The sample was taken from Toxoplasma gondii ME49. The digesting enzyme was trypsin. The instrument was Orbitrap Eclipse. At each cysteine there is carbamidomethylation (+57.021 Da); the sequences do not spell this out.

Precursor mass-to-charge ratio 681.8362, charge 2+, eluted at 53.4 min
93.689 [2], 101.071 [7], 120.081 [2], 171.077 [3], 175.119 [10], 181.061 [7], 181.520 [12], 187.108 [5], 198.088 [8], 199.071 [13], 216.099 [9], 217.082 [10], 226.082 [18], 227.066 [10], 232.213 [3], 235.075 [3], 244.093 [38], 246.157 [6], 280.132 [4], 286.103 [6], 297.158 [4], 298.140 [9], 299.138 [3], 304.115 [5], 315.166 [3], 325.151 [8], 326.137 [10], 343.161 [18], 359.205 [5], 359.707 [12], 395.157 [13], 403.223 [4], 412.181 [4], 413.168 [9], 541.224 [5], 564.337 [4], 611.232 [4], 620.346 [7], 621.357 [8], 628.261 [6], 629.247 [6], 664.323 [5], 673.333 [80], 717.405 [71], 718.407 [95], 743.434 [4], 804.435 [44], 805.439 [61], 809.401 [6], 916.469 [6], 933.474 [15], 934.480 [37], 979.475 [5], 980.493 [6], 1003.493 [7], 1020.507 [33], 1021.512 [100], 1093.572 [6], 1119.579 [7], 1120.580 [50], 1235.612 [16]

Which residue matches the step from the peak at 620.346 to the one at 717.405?
The interval measures 97.059 and matches proline (P), residue mass 97.053.

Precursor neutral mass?
The neutral mass is 1361.658 Da, from (m/z − 1.00728) × 2.

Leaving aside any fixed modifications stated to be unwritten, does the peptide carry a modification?
No modification to report.

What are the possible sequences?
- QDVSESPGGFLAR [firm]

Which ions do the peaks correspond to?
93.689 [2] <?>, 101.071 [7] <a1>, 120.081 [2] <imm(F)>, 171.077 [3] <?>, 175.119 [10] <y1>, 181.061 [7] <?>, 181.520 [12] <?>, 187.108 [5] <VS internal>, 198.088 [8] <?>, 199.071 [13] <SE-H2O internal>, 216.099 [9] <a2>, 217.082 [10] <SE internal>, 226.082 [18] <b2-H2O>, 227.066 [10] <b2-NH3>, 232.213 [3] <?>, 235.075 [3] <?>, 244.093 [38] <b2>, 246.157 [6] <y2>, 280.132 [4] <?>, 286.103 [6] <SES-H2O internal>, 297.158 [4] <?>, 298.140 [9] <?>, 299.138 [3] <?>, 304.115 [5] <SES internal>, 315.166 [3] <a3>, 325.151 [8] <b3-H2O>, 326.137 [10] <b3-NH3>, 343.161 [18] <b3>, 359.205 [5] <y7²⁺>, 359.707 [12] <?>, 395.157 [13] <?>, 403.223 [4] <?>, 412.181 [4] <b4-H2O>, 413.168 [9] <b4-NH3>, 541.224 [5] <b5-H2O>, 564.337 [4] <?>, 611.232 [4] <?>, 620.346 [7] <y6>, 621.357 [8] <?>, 628.261 [6] <b6-H2O>, 629.247 [6] <b6-NH3>, 664.323 [5] <?>, 673.333 [80] <?>, 717.405 [71] <y7>, 718.407 [95] <?>, 743.434 [4] <?>, 804.435 [44] <y8>, 805.439 [61] <?>, 809.401 [6] <?>, 916.469 [6] <?>, 933.474 [15] <y9>, 934.480 [37] <?>, 979.475 [5] <?>, 980.493 [6] <?>, 1003.493 [7] <y10-NH3>, 1020.507 [33] <y10>, 1021.512 [100] <?>, 1093.572 [6] <?>, 1119.579 [7] <y11>, 1120.580 [50] <?>, 1235.612 [16] <?>

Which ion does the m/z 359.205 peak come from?
You are looking at y7²⁺ at m/z 359.205, which corresponds to the last 7 residues (PGGFLAR), charge 2+.

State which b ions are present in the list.
b2 and b3.

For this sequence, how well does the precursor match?
Since the calculated m/z is 681.8360, the error works out to +0.2 ppm.